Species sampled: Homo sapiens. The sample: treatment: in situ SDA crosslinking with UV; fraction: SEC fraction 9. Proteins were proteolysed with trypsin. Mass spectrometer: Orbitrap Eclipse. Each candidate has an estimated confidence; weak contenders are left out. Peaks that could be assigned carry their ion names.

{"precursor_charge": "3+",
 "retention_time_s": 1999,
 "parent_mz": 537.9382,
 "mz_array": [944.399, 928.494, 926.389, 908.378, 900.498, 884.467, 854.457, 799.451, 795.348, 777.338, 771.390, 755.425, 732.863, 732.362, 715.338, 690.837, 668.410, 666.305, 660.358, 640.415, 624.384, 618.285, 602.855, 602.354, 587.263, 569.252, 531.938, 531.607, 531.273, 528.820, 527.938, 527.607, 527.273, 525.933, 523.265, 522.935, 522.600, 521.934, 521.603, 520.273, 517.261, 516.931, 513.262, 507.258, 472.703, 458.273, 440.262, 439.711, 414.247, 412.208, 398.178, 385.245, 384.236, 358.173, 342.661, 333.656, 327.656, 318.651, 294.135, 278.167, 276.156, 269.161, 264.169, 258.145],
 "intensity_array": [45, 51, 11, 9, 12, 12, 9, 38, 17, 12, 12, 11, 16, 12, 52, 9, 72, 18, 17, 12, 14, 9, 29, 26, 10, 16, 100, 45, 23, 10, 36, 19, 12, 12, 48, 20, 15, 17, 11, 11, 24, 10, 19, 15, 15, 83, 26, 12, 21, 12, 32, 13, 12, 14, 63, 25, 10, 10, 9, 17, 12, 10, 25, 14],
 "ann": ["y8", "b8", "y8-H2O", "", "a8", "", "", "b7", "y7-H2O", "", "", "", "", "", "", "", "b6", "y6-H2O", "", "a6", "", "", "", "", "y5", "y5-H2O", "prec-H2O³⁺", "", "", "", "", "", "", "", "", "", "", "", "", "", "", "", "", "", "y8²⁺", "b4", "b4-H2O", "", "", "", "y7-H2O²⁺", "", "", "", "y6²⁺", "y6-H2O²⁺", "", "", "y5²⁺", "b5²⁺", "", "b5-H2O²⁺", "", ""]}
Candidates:
1. RITSPLMEPSSIEK and an aluminium ion in place of three protons (+23.958 Da), position not fixed by the fragments, low, 40%
Observed mass: 1610.793 Da